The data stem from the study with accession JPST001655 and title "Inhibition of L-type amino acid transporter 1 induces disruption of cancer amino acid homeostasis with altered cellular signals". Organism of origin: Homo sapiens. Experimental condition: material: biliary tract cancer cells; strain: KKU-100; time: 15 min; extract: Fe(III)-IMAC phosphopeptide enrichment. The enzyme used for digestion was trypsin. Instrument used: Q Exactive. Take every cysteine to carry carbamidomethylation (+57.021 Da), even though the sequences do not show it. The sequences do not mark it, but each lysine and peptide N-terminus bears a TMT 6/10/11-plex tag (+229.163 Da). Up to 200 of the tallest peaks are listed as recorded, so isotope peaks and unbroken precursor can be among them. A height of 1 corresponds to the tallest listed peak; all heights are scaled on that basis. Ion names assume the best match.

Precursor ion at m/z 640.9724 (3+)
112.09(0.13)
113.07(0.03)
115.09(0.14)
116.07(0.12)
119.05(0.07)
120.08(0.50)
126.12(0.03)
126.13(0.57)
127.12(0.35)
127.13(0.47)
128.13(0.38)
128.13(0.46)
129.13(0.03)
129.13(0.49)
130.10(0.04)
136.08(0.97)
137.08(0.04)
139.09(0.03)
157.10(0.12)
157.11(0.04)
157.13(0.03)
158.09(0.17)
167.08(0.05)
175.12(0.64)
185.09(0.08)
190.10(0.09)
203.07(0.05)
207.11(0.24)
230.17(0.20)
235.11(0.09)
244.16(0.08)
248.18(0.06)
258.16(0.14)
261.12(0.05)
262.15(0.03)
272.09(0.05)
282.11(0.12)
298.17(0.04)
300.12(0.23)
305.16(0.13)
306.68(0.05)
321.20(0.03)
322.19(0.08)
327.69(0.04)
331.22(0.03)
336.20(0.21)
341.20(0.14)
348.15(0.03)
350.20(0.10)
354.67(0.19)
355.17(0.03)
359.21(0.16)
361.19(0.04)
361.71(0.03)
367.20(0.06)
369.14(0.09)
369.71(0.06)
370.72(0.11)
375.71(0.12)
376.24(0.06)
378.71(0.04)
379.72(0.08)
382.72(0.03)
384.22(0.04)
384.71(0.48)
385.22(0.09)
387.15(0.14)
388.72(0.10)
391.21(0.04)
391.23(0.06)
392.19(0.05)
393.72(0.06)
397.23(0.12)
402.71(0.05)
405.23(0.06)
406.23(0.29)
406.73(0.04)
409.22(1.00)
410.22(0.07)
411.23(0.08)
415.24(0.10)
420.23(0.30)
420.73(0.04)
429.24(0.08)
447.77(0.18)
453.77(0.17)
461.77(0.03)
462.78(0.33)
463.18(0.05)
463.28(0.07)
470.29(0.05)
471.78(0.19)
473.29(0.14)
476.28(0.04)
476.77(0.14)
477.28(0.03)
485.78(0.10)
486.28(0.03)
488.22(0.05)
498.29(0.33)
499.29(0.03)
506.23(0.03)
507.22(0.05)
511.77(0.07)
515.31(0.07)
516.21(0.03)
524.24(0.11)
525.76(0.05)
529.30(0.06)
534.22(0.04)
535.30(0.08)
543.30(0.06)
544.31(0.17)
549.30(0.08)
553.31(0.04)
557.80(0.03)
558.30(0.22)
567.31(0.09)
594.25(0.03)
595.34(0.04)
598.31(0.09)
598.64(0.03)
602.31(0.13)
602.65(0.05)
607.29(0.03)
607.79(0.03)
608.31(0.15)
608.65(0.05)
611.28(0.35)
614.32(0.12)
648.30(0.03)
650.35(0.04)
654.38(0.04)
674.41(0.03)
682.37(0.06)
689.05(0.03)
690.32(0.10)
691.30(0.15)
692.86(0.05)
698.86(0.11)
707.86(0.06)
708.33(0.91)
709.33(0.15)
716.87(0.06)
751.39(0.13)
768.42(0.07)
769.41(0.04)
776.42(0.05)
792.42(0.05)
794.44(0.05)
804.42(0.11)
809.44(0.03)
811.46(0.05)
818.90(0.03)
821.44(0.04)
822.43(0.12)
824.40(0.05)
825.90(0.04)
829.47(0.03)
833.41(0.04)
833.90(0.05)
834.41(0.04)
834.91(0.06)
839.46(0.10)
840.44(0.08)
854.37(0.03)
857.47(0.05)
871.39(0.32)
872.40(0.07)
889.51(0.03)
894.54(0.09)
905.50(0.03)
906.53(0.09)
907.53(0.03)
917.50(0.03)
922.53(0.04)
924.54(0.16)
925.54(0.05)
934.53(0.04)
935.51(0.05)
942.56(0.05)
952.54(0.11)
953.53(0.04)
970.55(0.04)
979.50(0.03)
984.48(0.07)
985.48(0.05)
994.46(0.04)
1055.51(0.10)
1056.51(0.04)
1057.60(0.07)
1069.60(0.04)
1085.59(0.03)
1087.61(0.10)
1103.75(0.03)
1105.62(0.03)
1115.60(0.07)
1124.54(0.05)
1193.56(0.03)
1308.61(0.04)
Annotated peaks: y1 at 175.12; y2 at 322.19; y3 at 409.22; y4 at 524.24; y5 at 611.28; y6 at 708.33; y6++ at 354.67; y7 at 871.39; y8 at 984.48; y9 at 1055.51; b1 at 359.21; b2 at 515.31; b2++ at 258.16; b3++ at 306.68; b4++ at 350.20; b7++ at 525.76; b8++ at 607.29; y1-H2O at 157.11; y1-NH3 at 158.09; y2-NH3 at 305.16; y3-H2O at 391.21; y3-NH3 at 392.19; y4-NH3 at 507.22; y5-NH3 at 594.25; y6-H2O at 690.32; y6-NH3 at 691.30; y7-NH3 at 854.37; y10-H3PO4 at 1124.54; y12-H3PO4 at 1308.61; b2-NH3 at 498.29; b3-NH3 at 595.34; b3-NH3++ at 298.17; b4-NH3 at 682.37; b4-H2O++ at 341.20; b5-H3PO4 at 768.42; b5-H3PO4++ at 384.71; b6-H3PO4 at 839.46; b6-H3PO4++ at 420.23; b7-H3PO4 at 952.54; b7-H3PO4++ at 476.77; b8-H3PO4 at 1115.60; b8-H3PO4++ at 558.30; b10-H3PO4++ at 650.35; b11-H3PO4++ at 707.86; a1 at 331.22; parent-H3PO4+++ at 608.31; int(PS-CO) at 157.10; int(PS-H2O) at 167.08; int(PS) at 185.09; int(SD) at 203.07; int(SF-CO) at 207.11; int(SF) at 235.11; int(YP) at 261.12; int(PSD-H2O) at 282.11; int(PSD) at 300.12; int(YPS) at 348.15; int(PSDS) at 387.15; int(YPSD) at 463.18; int(PSDSF) at 534.22; R-NH3 immonium at 112.09; F immonium at 120.08; Y immonium at 136.08; cleaved tag at 230.17; tag reporter at 126.12; tag reporter at 126.13; tag reporter at 127.12; tag reporter at 127.13; tag reporter at 128.13; tag reporter at 128.13; tag reporter at 129.13; tag reporter at 129.13; Y immonium M+1 at 137.08; y6++ M+1 at 355.17; b5-H3PO4++ M+1 at 385.22; y3 M+1 at 410.22; b6-H3PO4++ M+1 at 420.73; b7-H3PO4++ M+1 at 477.28; b2-NH3 M+1 at 499.29; b8++ M+1 at 607.79; parent-H3PO4+++ M+1 at 608.65; y6 M+1 at 709.33; y7 M+1 at 872.40; y8 M+1 at 985.48; y9 M+1 at 1056.51
Proposed peptides:
#1 ERPSS(+79.97)AIYPSDSFR	60%
#2 ERPS(+79.97)SAIYPSDSFR	35%
The doubt is over which residue is modified.
Taxon: Homo sapiens